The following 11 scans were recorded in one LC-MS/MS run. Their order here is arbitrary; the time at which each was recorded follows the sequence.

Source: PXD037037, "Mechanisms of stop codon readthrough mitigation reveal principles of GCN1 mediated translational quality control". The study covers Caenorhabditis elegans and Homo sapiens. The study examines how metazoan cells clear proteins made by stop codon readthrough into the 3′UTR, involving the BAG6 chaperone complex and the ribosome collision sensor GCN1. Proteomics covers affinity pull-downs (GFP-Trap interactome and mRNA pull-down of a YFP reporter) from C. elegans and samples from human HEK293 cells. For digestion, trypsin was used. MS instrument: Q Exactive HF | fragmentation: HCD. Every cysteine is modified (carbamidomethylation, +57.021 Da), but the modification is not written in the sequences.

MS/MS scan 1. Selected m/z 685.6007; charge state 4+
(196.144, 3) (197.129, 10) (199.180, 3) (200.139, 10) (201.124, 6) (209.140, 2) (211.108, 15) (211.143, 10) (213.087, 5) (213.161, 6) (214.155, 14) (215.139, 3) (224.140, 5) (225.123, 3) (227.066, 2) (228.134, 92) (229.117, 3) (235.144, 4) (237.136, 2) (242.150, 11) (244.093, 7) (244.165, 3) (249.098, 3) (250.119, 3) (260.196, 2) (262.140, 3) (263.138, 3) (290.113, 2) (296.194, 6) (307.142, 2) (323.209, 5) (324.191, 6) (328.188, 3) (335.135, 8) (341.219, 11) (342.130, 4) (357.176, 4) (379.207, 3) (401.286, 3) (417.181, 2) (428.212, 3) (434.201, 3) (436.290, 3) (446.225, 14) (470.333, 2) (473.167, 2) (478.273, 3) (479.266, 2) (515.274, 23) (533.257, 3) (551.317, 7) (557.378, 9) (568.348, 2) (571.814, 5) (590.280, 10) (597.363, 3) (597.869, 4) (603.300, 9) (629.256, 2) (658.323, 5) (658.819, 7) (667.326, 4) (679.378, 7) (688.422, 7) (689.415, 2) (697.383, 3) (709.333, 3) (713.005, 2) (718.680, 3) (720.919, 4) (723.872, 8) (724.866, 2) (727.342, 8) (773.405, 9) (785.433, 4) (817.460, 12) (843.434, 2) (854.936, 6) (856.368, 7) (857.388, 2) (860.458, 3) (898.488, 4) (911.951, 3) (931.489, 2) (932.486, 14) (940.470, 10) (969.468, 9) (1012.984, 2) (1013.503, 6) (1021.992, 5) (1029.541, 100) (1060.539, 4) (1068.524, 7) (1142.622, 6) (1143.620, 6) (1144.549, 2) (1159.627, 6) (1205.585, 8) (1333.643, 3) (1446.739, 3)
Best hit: QLVLDQYGNYVIQHVIEHGSPSDK
Chance of being right: 99%
Fragment annotation: a2 (214.155); y4 (446.225); b3 (341.219); b2 (242.150); y6 (590.280); y17^2 (940.470); y14^2 (773.405); y11^2 (603.300); y9 (969.468); y13^2 (723.872); y7 (727.342); int(YGN) (335.135); y11 (1205.585); b5-H2O (551.317); b6-H2O (679.378); y12-NH3^2 (658.819); y8 (856.368); y10 (1068.524); b9-H2O (1013.503); b3-NH3 (324.191); y15^2 (854.936); b3-H2O (323.209); y18^2 (1021.992); y12-H2O^2 (658.323); b2-H2O (224.140); int(LDQ) (357.176); y12^2 (667.326); b4-H2O (436.290); b7 (860.458); y4-H2O (428.212); y5 (533.257); b6 (697.383); y16^2 (911.951); b2-NH3 (225.123); int(VLD) (328.188); int(IQH) (379.207); y13 (1446.739); y2 (262.140); y12 (1333.643); int(GNYV) (434.201); y7-H2O (709.333); y18-H2O^2 (1012.984); b7-NH3 (843.434)
Eluted at 141.1 min

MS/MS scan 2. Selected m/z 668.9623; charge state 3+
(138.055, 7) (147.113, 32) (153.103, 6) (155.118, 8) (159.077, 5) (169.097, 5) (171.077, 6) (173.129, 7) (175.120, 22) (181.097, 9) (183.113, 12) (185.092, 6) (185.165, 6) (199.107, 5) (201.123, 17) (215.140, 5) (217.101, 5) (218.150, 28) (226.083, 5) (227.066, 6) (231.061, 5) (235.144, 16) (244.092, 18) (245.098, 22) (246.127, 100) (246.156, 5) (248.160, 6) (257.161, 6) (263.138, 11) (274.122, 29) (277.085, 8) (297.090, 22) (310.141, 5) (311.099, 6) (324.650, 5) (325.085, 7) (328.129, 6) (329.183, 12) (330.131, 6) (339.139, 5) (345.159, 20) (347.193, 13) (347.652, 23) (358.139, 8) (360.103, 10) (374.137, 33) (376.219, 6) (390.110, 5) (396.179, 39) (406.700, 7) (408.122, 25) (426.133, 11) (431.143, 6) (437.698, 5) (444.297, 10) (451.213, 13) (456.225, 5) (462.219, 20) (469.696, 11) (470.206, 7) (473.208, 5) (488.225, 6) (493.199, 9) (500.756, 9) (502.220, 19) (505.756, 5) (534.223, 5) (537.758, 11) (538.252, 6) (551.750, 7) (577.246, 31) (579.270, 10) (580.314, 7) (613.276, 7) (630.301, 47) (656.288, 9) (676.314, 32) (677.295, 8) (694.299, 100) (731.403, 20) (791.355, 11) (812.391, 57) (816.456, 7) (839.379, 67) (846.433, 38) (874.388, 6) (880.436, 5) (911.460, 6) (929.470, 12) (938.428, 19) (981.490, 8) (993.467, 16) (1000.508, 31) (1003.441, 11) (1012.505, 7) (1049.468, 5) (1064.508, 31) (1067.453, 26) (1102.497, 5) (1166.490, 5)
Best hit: RFM[Oxidation]QDPM[Oxidation]EVYVDDEAK
Chance of being right: 99%
Fragment annotation: b5 (694.299); y7 (839.379); b5-CH4SO (630.301); b6^2 (396.179); int(PM[Oxidation]E) (374.137); y6 (676.314); y1 (147.113); y5 (577.246); y2 (218.150); b5^2 (347.652); y4 (462.219); y2-NH3 (201.123); b3 (451.213); y3 (347.193); y3-H2O (329.183); b6 (791.355); b7^2 (469.696); int(DDE) (360.103); b4 (579.270); y11^2 (656.288); int(DDEA) (431.143); int(VDD) (330.131); b7-CH4SO (874.388); b9 (1166.490); b8^2 (534.223); b9-CH4SO (1102.497); b3-H2O^2 (217.101); int(PM[Oxidation]EV) (473.208); b5-NH3^2 (339.139)
Probably co-isolated: CIAM[Oxidation]DGTEGLVR, charge 2, m/z 669.31; its peaks: y1 (175.120); b2 (274.122); b3 (345.159); y7 (731.403); y8 (846.433); y9 (993.467); y10 (1064.508)
Eluted at 67.3 min

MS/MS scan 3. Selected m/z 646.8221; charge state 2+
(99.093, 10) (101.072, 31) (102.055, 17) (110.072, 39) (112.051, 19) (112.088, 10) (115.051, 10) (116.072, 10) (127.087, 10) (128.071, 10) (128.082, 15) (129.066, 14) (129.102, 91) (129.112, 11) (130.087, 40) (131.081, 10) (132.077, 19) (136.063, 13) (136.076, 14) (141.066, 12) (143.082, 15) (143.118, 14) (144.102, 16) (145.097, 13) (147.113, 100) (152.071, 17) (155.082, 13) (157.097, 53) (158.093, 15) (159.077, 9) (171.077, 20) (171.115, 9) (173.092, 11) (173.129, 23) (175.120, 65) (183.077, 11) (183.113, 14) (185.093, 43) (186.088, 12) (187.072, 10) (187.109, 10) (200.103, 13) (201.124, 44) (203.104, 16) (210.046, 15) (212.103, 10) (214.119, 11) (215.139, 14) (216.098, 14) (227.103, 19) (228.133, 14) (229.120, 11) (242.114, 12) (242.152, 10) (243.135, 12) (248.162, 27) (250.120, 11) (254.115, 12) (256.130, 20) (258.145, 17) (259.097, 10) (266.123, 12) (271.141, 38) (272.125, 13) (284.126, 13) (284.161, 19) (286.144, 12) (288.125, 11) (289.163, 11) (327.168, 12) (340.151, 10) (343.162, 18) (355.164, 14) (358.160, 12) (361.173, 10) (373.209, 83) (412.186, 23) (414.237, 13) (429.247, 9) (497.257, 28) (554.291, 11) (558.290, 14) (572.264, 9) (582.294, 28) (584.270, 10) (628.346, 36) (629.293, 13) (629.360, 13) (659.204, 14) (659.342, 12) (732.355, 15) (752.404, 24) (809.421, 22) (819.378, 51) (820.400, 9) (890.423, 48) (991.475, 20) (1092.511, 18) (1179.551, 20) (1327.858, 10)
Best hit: ISTTASSSGQPEK
Chance of being right: 99%
Fragment annotation: y1 (147.113); y1-H2O (129.102); y3 (373.209); y8 (819.378); y9 (890.423); b2 (201.124); y1-NH3 (130.087); immonium Q (101.072); int(GQPE) (412.186); a2 (173.129); y12 (1179.551); y10 (991.475); b3-H2O (284.161); y11 (1092.511); immonium E (102.055); y2-H2O (258.145); y7 (732.355); b2-H2O (183.113); int(QPE) (355.164); y5 (558.290); int(STTA) (361.173)
Eluted at 20.7 min

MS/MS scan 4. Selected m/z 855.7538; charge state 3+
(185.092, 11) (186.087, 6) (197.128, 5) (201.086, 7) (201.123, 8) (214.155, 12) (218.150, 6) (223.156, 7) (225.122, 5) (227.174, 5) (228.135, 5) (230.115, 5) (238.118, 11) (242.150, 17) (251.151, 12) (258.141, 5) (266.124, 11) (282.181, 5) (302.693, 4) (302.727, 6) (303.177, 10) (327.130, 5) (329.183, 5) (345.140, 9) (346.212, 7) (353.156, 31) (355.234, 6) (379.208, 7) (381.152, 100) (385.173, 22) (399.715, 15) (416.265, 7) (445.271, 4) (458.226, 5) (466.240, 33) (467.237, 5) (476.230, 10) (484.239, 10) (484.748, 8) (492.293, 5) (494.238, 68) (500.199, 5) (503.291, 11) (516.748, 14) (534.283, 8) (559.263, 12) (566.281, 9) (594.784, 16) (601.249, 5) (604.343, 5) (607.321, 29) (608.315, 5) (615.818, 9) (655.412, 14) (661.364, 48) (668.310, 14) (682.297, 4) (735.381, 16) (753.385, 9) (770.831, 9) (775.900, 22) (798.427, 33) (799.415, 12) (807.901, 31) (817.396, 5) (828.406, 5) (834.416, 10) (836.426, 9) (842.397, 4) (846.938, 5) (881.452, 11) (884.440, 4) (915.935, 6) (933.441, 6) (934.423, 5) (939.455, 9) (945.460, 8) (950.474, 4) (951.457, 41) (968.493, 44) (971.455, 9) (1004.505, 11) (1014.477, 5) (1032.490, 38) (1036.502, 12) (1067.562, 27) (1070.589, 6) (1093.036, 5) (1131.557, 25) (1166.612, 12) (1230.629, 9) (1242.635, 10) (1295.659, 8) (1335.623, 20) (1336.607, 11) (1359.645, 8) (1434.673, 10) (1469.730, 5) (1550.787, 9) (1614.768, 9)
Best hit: DGAHIIQTDPSAEVVSM[Oxidation]HGTSIGAR
Chance of being right: 99%
Fragment annotation: b4 (381.152); b5 (494.238); y7 (661.364); y10-CH4SO (968.493); b9 (951.457); y10 (1032.490); y8 (798.427); a5 (466.240); a4 (353.156); y16^2 (807.901); b6 (607.321); y11-CH4SO (1067.562); y11 (1131.557); y16-CH4SO^2 (775.900); int(PSAE) (385.173); b13 (1335.623); int(IQ) (242.150); b7 (735.381); b12-H2O^2 (594.784); y8^2 (399.715); y10^2 (516.748); b13^2 (668.310); int(IQ-CO) (214.155); int(HI) (251.151); y20^2 (1036.502); b11-H2O^2 (559.263); y5 (503.291); int(GAH) (266.124); y20-CH4SO^2 (1004.505); int(PS) (185.092); b14 (1434.673); int(PSAEV) (484.239); y3 (303.177); b9^2 (476.230); prec-CH4SO^3 (834.416); b8 (836.426); y12^2 (615.818); y12 (1230.629); y11^2 (566.281); y19-NH3^2 (971.455); y16-CH4SO (1550.787); int(QTD) (345.140); y9 (945.460); int(SI) (201.123); y11-CH4SO^2 (534.283); y10-CH4SO^2 (484.748); int(HI-CO) (223.156); y4 (416.265); int(AE) (201.086); int(GAHI) (379.208); int(IIQ) (355.234); y18^2 (915.935); b9-H2O (933.441); y21^2 (1093.036); int(IQTD) (458.226); int(QTD-H2O) (327.130); y6 (604.343); b9-NH3 (934.423); int(QT) (230.115); y10-H2O (1014.477); int(II) (227.174); int(HIIQ) (492.293); int(SIGA) (329.183)
Eluted at 90.3 min

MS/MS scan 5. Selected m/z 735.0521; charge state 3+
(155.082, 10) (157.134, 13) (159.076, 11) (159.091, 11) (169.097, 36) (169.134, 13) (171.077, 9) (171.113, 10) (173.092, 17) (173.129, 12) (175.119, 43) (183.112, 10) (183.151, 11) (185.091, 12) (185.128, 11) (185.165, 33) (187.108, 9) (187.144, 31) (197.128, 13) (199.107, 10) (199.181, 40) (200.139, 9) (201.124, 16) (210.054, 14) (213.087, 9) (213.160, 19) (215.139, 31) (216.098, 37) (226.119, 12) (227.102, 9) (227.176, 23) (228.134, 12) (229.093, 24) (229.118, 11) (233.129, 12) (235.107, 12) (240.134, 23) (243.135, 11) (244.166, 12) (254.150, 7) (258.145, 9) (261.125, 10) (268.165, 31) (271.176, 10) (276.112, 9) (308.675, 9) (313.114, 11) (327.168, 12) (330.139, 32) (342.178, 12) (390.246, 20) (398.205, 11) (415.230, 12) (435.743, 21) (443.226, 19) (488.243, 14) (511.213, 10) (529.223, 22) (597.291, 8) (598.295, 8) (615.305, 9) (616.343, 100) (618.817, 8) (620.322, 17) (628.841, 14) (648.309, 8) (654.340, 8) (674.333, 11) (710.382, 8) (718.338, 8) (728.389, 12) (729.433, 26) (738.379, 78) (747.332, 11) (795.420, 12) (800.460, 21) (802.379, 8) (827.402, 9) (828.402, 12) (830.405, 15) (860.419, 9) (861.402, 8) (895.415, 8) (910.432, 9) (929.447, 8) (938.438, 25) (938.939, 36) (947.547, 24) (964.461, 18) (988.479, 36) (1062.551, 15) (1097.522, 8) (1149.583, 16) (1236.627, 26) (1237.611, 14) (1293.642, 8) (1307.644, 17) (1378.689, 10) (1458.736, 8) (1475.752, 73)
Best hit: ATITNNIPAASSDFALPESRK
Chance of being right: 99%
Fragment annotation: y5 (616.343); y14^2 (738.379); y14 (1475.752); int(TNN) (330.139); b3-H2O (268.165); y11 (1236.627); y6 (729.433); y8 (947.547); int(PAA) (240.134); int(PAASSD) (529.223); y7 (800.460); y3 (390.246); int(ITNN) (443.226); y12 (1307.644); b2 (173.092); y10 (1149.583); y9 (1062.551); b7 (728.389); int(NNI) (342.178); int(PAAS) (327.168); b2-H2O (155.082); y13 (1378.689); b6 (615.305); y5^2 (308.675); y12^2 (654.340); y11^2 (618.817); y14-NH3 (1458.736); b7-H2O (710.382); b6-NH3 (598.295); b6-H2O (597.291)
Eluted at 111.4 min

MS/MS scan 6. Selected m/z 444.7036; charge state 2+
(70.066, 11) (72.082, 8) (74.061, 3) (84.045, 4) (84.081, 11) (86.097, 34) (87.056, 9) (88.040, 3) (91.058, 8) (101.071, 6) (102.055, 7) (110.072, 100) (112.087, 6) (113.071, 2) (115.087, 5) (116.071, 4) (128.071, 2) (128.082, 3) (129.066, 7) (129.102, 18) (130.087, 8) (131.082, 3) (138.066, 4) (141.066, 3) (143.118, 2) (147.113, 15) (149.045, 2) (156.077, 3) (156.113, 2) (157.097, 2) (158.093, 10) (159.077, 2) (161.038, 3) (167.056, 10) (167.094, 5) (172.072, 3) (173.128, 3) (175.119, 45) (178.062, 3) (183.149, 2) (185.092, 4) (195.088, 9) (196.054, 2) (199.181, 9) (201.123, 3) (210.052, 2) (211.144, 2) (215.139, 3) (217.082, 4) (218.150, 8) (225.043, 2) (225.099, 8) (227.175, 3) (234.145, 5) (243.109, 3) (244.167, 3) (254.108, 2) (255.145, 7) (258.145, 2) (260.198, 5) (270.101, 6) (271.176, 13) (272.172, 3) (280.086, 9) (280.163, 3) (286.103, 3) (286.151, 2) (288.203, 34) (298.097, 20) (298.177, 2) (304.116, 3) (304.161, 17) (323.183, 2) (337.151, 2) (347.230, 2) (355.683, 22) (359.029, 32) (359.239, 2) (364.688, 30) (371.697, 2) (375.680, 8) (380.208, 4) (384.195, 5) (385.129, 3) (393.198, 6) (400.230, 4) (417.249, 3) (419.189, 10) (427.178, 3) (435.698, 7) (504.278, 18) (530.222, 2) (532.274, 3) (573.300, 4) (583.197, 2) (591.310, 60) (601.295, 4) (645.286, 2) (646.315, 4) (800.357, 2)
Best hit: CHSDTIR
Chance of being right: 95%
Fragment annotation: immonium H (110.072); y5 (591.310); y1 (175.119); y2 (288.203); immonium L/I (86.097); y6^2 (364.688); y6-H2O^2 (355.683); b2 (298.097); y4 (504.278); y2-NH3 (271.176); y1-NH3 (158.093); b2-H2O (280.086); int(HS) (225.099); prec-H2O^2 (435.698); immonium R-NH3 (112.087); a2 (270.101); int(DT) (217.082); y5-H2O (573.300); int(TI) (215.139); int(SDT) (304.116); int(SDT-H2O) (286.103); b3 (385.129); immonium D (88.040); immonium T (74.061); b5-H2O (583.197)
Eluted at 11.9 min

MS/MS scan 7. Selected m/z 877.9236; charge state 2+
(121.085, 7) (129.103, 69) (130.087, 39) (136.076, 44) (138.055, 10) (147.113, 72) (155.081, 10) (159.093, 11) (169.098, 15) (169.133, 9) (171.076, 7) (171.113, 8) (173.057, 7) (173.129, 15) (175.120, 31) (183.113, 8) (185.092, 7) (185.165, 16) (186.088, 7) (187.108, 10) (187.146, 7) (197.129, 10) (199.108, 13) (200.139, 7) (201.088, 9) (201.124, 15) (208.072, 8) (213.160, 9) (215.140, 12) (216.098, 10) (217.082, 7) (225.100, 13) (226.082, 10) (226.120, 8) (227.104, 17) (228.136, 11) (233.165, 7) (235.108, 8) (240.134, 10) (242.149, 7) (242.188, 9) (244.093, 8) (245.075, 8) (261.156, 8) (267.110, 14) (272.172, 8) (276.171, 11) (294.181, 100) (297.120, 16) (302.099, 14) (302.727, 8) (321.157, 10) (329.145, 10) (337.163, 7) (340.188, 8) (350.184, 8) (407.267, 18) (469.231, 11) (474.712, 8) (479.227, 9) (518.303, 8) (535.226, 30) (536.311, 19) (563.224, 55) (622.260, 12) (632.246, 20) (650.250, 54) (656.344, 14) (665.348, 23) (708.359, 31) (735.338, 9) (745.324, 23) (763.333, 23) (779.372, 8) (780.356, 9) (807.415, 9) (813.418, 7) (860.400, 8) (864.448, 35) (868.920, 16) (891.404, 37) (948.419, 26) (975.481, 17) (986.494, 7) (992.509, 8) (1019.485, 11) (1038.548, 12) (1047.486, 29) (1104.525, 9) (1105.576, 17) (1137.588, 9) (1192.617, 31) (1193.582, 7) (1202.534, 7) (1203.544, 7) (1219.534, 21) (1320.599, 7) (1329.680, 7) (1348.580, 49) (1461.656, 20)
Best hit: [Gln->pyro-Glu]-QNAEHSLQGVGDEIFK
Chance of being right: 99%
Fragment annotation: y2 (294.181); y1 (147.113); y1-H2O (129.103); b5 (563.224); b6 (650.250); b13 (1348.580); y1-NH3 (130.087); b8 (891.404); y8 (864.448); y6 (708.359); y11 (1192.617); a5 (535.226); b10 (1047.486); b9 (948.419); y12^2 (665.348); b7-H2O (745.324); b7 (763.333); b12 (1219.534); b14 (1461.656); b6-H2O (632.246); y4 (536.311); y3 (407.267); y9-NH3 (975.481); y10 (1105.576); prec-H2O^2 (868.920); b3 (297.120); int(SL) (201.124); int(SL-CO) (173.129); int(EH) (267.110); y12-H2O^2 (656.344); int(GDE) (302.099); int(HS) (225.100); a6 (622.260); a10 (1019.485); y2-H2O (276.171); int(GVGD) (329.145); b2 (226.082); b11 (1104.525); y7 (807.415); int(AE) (201.088); a7 (735.338); b9^2 (474.712); y9 (992.509); b2-H2O (208.072); y4-H2O (518.303); int(DE) (245.075); int(SL-H2O) (183.113); int(NA) (186.088); int(GD) (173.057); y12 (1329.680); int(DE-CO) (217.082); int(LQ) (242.149)
Eluted at 121.5 min

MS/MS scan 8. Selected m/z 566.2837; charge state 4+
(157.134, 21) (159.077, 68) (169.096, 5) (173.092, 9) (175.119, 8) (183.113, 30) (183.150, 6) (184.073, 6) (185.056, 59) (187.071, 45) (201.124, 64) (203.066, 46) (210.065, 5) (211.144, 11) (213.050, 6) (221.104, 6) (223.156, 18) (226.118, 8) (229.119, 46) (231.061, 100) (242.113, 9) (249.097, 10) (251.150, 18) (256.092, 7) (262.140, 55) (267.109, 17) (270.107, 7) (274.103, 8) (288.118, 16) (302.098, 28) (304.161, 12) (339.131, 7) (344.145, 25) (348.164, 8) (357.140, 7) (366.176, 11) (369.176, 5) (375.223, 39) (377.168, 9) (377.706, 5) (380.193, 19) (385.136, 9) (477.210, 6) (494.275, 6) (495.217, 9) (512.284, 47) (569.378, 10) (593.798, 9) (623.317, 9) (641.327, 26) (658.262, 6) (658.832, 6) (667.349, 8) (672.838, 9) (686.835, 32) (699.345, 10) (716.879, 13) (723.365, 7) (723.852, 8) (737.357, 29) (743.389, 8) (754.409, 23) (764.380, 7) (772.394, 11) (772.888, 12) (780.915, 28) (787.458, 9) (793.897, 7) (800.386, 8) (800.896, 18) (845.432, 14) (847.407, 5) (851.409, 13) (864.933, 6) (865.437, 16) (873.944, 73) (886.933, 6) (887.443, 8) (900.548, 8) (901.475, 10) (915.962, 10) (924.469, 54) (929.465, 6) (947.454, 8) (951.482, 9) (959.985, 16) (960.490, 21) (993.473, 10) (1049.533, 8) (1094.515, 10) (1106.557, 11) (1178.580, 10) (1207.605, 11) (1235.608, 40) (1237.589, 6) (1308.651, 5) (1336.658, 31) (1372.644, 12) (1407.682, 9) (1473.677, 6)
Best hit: IDDATGEQVREFFIEHIDK
Chance of being right: 99%
Fragment annotation: y14^2 (873.944); a2 (201.124); y2 (262.140); y15^2 (924.469); y4 (512.284); b2 (229.119); y3 (375.223); y12^2 (780.915); int(DDA) (302.098); y5 (641.327); b3 (344.145); y6 (754.409); y16^2 13C (960.490); int(IEH) (380.193); y14-NH3^2 (865.437); int(DAT) (288.118); y16^2 (959.985); y13^2 (845.432); y11^2 (716.879); y12-NH3^2 (772.394); int(HID) (366.176); y7 (901.475); y15-NH3^2 (915.962); int(EHID) (495.217); y16-NH3^2 (951.482); y5-H2O (623.317); y10^2 (667.349); int(DAT-H2O) (270.107); y4-H2O (494.275); y14-H2O^2 (864.933); y10-NH3^2 (658.832); y6^2 (377.706)
Eluted at 139.9 min

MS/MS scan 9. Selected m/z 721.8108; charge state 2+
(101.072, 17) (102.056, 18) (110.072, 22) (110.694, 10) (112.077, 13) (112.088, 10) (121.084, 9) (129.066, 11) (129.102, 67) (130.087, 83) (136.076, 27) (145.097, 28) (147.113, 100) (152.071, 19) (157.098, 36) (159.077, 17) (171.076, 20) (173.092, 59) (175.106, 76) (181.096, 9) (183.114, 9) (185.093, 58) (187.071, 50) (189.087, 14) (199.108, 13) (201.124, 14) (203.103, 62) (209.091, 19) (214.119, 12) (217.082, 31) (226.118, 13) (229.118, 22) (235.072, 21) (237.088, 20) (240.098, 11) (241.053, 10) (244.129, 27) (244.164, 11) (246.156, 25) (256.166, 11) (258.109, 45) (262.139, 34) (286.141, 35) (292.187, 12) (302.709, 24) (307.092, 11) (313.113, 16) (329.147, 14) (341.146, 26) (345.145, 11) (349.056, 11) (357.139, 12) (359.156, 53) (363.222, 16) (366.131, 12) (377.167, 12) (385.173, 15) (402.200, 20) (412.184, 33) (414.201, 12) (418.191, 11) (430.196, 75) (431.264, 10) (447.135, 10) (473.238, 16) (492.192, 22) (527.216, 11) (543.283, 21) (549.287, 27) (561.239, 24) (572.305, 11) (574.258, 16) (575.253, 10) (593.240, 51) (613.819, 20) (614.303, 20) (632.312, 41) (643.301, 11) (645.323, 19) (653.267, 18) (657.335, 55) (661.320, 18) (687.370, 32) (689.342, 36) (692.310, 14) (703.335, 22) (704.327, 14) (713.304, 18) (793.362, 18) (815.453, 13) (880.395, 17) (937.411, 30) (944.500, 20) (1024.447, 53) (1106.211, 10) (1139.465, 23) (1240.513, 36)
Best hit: TTTDSGSTVTDDDK
Chance of being right: 99%
Fragment annotation: y1 (147.113); y1-NH3 (130.087); a2 (175.106); y1-H2O (129.102); b2 (203.103); b2-H2O (185.093); y3-H2O (359.156); y10 (1024.447); y5 (593.240); y12 (1240.513); b3-H2O (286.141); y2 (262.139); y9 (937.411); y2-H2O (244.129); y11-H2O^2 (561.239); y11 (1139.465); y4 (492.192); y7 (793.362); prec-NH3^2 (713.304); y8 (880.395); y6 (692.310); y3 (377.167); int(TDDD) (447.135)
Eluted at 18.1 min

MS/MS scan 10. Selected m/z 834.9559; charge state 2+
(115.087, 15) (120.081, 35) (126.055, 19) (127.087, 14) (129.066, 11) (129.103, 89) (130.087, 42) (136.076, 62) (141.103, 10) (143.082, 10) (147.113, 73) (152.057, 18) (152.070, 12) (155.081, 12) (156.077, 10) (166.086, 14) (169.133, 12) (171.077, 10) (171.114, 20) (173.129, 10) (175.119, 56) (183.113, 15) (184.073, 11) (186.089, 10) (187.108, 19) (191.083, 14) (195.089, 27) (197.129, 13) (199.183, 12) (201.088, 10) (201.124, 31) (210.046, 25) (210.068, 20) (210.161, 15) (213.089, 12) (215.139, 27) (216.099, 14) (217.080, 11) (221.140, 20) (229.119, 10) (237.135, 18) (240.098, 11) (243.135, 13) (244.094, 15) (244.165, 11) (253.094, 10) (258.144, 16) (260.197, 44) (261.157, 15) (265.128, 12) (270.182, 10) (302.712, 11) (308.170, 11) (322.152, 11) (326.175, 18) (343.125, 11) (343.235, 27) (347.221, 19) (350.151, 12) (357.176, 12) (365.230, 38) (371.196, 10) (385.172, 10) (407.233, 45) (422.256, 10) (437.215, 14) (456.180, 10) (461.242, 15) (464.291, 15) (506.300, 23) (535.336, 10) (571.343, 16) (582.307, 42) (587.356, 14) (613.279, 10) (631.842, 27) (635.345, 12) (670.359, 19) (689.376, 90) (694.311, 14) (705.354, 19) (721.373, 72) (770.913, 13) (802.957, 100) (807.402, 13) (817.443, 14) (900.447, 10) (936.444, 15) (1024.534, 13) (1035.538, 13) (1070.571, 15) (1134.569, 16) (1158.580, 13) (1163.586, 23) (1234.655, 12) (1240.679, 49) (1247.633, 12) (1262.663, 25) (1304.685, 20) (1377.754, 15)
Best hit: KVHGLEQEIEVM[Oxidation]LK
Chance of being right: 99%
Fragment annotation: prec-CH4SO^2 (802.957); y12-CH4SO^2 (689.376); y1-H2O (129.103); y1 (147.113); y12^2 (721.373); y11-CH4SO (1240.679); y3 (407.233); y2 (260.197); y1-NH3 (130.087); b10^2 (582.307); b3 (365.230); b11^2 (631.842); y3-CH4SO (343.235); b11 (1262.663); y4 (506.300); b10 (1163.586); y11 (1304.685); b12^2 (705.354); b3-H2O (347.221); y5-CH4SO (571.343); y9 (1134.569); y9-CH4SO (1070.571); b2-H2O (210.161); b8^2 (461.242); int(HGLE) (437.215); y13^2 (770.913); y5 (635.345); int(HGL) (308.170); b4 (422.256); b5 (535.336); int(LEQ) (371.196)
Eluted at 87.3 min

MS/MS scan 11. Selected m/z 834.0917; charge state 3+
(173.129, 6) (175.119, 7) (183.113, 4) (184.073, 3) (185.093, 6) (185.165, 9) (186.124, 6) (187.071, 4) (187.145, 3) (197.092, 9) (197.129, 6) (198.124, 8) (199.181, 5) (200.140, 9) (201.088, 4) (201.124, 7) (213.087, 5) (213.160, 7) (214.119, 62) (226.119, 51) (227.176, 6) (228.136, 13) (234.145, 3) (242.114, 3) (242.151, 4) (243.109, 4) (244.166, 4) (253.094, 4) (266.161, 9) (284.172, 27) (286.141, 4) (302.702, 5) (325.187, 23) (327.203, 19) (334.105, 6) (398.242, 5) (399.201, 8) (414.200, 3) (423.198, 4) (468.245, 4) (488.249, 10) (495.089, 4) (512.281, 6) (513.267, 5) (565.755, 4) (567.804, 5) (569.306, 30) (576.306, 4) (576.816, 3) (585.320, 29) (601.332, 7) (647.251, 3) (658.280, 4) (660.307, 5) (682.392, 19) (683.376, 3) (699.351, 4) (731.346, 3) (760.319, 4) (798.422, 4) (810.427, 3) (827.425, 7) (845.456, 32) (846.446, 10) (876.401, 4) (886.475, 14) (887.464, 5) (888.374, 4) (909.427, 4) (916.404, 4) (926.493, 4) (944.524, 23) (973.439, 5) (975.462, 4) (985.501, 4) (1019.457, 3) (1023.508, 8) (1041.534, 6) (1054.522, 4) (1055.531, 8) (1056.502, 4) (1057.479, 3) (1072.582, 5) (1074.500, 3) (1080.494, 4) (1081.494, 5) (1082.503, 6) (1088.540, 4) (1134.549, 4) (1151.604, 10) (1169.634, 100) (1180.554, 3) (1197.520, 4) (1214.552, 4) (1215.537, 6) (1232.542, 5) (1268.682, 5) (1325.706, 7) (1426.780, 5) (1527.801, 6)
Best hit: VNLADM[Oxidation]ANQTTGVPQVYIGLDHK
Chance of being right: 99%
Fragment annotation: y10 (1169.634); b2 (214.119); int(PQ) (226.119); y7 (845.456); y5 (569.306); y10^2 (585.320); y2 (284.172); y8 (944.524); int(VPQ) (325.187); b3 (327.203); y6 (682.392); int(NL) (228.136); int(PQVY) (488.249); y10-H2O (1151.604); int(NL-CO) (200.140); b2-NH3 (197.092); y2-H2O (266.161); int(PQ-CO) (198.124); y3 (399.201); y12 (1325.706); int(PQVYI) (601.332); y7-H2O (827.425); a2 (186.124); b12-NH3 (1215.537); y4 (512.281); int(VP) (197.129); int(ADM[Oxidation]) (334.105); y14 (1527.801); b5 (513.267); b4 (398.242); y9 (1072.582); b6 (660.307); y13 (1426.780); b9 (973.439); y11 (1268.682); b12 (1232.542); int(GLDH) (423.198); int(AD) (187.071); int(NQ) (243.109); b12-H2O (1214.552); int(GLD) (286.141); int(DH) (253.094); y10-H2O^2 (576.306); y8-H2O (926.493); y18-H2O^2 (985.501); b10 (1074.500); b10-NH3 (1057.479); b7 (731.346); int(NLAD) (414.200); y10-NH3^2 (576.816)
Eluted at 123.1 min